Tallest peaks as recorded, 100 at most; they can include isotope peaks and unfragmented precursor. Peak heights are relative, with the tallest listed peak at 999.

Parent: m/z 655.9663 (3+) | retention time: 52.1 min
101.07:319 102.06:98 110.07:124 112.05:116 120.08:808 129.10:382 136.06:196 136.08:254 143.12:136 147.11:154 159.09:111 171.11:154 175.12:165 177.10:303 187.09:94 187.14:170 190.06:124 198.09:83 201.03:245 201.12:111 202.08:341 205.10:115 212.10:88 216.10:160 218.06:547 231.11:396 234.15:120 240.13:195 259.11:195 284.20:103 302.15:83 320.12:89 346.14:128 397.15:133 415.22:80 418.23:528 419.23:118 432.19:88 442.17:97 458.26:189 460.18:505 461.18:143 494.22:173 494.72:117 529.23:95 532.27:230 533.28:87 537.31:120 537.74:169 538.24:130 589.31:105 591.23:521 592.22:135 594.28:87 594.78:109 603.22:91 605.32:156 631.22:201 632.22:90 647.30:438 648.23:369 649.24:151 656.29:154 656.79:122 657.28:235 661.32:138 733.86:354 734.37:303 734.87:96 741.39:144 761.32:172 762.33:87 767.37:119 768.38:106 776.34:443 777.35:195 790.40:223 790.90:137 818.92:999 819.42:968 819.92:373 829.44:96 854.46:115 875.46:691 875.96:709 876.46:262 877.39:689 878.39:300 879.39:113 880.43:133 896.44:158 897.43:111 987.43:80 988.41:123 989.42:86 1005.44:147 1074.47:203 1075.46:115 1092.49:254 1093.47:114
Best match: (-17.03)-QFSNMGLLSQTEDNPSSK
P(correct): 0.99
Mods: cyclisation to pyroglutamate on the N-terminus; Elemental formula: C82H128N22O32S; Theoretical neutral mass: 1964.8786 Da; Precursor error: -0.8 ppm; Backbone bonds with an ion: 15 of 17; Taxon: Homo sapiens; Observed mass: 1964.877 Da; Stretches of unproven order: Q1-F2, P15-S16
Fragment annotation: 101.07: imm(Q), 102.06: imm(E), 120.08: imm(F), 129.10: y1-H2O, 143.12: GL-CO internal, 147.11: y1, 171.11: GL internal, 198.09: SQ-H2O internal, 201.12: LS internal, 202.08: SN internal, 212.10: NP internal, 216.10: SQ internal, 231.11: a2, 234.15: y2, 259.11: b2, 284.20: GLL internal, 302.15: MGL internal, 346.14: b3, 418.23: y4, 419.23: y4 iso1, 432.19: a4, 442.17: b4-H2O, 460.18: b4, 461.18: b4 iso1, 494.22: y9-H2O²⁺, 494.72: y9-H2O²⁺ iso1, 532.27: y5, 533.28: y5 iso1, 537.74: y10-H2O²⁺, 538.24: y10-H2O²⁺ iso1, 591.23: b5, 594.28: y11-H2O²⁺, 594.78: y11-NH3²⁺, 631.22: b6-NH3, 632.22: b6-NH3 iso1, 647.30: y6, 648.23: b6, 649.24: b6 iso1, 761.32: b7, 776.34: y7, 777.35: y7 iso1, 877.39: y8, 878.39: y8 iso1, 879.39: y8 iso2, 987.43: y9-H2O, 988.41: y9-NH3, 989.42: y9-NH3 iso1, 1005.44: y9, 1074.47: y10-H2O, 1075.46: y10-NH3, 1092.49: y10

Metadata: The biological source of the sample is Homo sapiens. Sample details: strain: HEK293T; medium: DMEM with 10% fetal calf serum and 2 mM glutamine; method: Q Exactive, HCD, label-free. Proteins were subjected to digestion with trypsin. The fragments were produced by HCD.